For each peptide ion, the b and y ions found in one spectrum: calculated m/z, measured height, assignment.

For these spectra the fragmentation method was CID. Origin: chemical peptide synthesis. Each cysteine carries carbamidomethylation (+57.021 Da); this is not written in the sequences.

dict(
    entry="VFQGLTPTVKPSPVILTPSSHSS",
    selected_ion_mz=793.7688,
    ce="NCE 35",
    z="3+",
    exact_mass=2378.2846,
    peaks=[
    (247.144, 34, "b2"),
    (252.606, 2, "y5^2"),
    (301.132, 4, "y6^2"),
    (330.141, 11, "y3"),
    (351.656, 10, "y7^2"),
    (375.203, 71, "b3"),
    (408.198, 10, "y8^2"),
    (417.173, 27, "y4"),
    (432.224, 40, "b4"),
    (464.740, 46, "y9^2"),
    (504.205, 14, "y5"),
    (514.275, 5, "y10^2"),
    (536.313, 7, "b10^2"),
    (545.308, 176, "b5"),
    (562.801, 115, "y11^2"),
    (601.258, 594, "y6"),
    (606.317, 4, "y12^2"),
    (628.356, 221, "b12^2"),
    (646.356, 312, "b6"),
    (654.843, 127, "y13^2"),
    (676.882, 25, "b13^2"),
    (702.305, 449, "y7"),
    (718.891, 145, "y14^2"),
    (726.417, 96, "b14^2"),
    (782.958, 158, "b15^2"),
    (815.389, 230, "y8"),
    (844.456, 27, "b8"),
    (867.475, 1000, "y17^2"),
    (928.473, 130, "y9"),
    (938.551, 7, "b18^2"),
    (943.525, 110, "b9"),
    (1025.583, 2, "b20^2"),
    (1027.542, 18, "y10"),
    (1071.620, 41, "b10"),
    (1124.595, 51, "y11"),
    (1137.628, 1, "b22^2"),
    (1140.615, 17, "y22^2"),
    (1168.672, 2, "b11"),
    (1211.627, 6, "y12"),
    (1255.704, 60, "b12"),
    (1308.679, 63, "y13"),
    (1352.757, 1, "b13"),
    (1436.774, 7, "y14"),
    (1451.826, 11, "b14"),
    (1535.843, 1, "y15"),
    (1564.910, 7, "b15"),
    (1677.994, 2, "b16"),
    (1779.042, 1, "b17")
]
)

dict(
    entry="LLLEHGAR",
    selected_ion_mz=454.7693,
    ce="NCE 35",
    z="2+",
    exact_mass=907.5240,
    peaks=[
    (175.119, 12, "y1"),
    (220.622, 18, "y4^2"),
    (227.175, 283, "b2"),
    (246.156, 4, "y2"),
    (285.143, 15, "y5^2"),
    (303.178, 63, "y3"),
    (332.195, 8, "b6^2"),
    (340.259, 26, "b3"),
    (341.685, 312, "y6^2"),
    (398.227, 100, "y7^2"),
    (440.236, 109, "y4"),
    (469.302, 11, "b4"),
    (569.279, 124, "y5"),
    (606.361, 34, "b5"),
    (663.382, 5, "b6"),
    (682.363, 1000, "y6"),
    (734.420, 11, "b7"),
    (795.447, 40, "y7")
]
)

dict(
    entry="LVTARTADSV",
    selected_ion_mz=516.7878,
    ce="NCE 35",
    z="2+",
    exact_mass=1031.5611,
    peaks=[
    (205.118, 50, "y2"),
    (213.160, 216, "b2"),
    (271.176, 1, "b5^2"),
    (314.207, 32, "b3"),
    (320.145, 43, "y3"),
    (357.219, 3, "b7^2"),
    (360.188, 1, "y7^2"),
    (385.245, 10, "b4"),
    (391.182, 8, "y4"),
    (410.712, 93, "y8^2"),
    (414.732, 13, "b8^2"),
    (458.248, 165, "b9^2"),
    (460.246, 15, "y9^2"),
    (492.230, 41, "y5"),
    (541.346, 54, "b5"),
    (642.393, 27, "b6"),
    (648.331, 50, "y6"),
    (713.430, 160, "b7"),
    (719.368, 72, "y7"),
    (820.416, 1000, "y8"),
    (828.457, 144, "b8"),
    (915.489, 64, "b9"),
    (919.484, 14, "y9")
]
)